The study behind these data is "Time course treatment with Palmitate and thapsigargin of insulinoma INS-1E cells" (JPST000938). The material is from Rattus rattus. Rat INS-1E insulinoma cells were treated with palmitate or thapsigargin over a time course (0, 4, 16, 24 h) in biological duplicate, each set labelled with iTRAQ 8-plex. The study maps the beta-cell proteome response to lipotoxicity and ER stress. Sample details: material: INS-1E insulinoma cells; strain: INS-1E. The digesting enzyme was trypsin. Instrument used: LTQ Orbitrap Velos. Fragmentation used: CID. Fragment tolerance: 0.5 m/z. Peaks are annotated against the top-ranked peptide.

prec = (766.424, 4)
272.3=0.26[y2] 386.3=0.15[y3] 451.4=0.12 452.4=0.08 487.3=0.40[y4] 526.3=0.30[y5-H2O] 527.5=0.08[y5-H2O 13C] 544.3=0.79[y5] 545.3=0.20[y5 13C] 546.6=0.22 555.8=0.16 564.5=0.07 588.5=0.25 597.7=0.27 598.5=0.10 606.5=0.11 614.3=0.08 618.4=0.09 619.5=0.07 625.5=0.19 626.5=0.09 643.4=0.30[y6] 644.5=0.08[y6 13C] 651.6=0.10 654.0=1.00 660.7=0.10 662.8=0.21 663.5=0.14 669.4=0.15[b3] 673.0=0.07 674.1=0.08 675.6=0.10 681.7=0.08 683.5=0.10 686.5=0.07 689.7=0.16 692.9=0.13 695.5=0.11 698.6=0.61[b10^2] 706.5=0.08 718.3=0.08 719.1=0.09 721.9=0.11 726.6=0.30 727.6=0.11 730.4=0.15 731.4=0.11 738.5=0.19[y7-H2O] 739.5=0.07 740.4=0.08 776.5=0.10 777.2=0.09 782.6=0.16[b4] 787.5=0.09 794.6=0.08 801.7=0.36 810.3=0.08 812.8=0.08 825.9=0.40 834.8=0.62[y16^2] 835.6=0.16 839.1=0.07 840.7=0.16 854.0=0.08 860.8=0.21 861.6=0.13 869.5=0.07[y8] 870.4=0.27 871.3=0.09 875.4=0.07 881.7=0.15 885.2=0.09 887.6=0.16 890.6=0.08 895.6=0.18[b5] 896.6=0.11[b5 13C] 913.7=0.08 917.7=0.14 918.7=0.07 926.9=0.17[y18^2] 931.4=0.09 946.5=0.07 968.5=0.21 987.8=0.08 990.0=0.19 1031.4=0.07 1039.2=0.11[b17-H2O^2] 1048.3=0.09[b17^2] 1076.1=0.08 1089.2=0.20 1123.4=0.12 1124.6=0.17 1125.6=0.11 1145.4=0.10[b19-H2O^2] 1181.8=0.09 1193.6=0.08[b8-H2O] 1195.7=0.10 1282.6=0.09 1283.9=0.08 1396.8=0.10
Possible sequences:
1) [iTRAQ8plex]-SNYLLNTTIAGVEEADVVLLVGTNPR (very high)
Mods: an iTRAQ 8-plex tag on the N-terminus
Elemental formula: C128[13C]7H224N35[15N]O44
Theoretical neutral mass: 3061.6602 Da
Cleavages seen: 12 of 25
Residues the ladder does not order: S1-Y3, N6-T8, I9-A10, G11-V17, P25-R26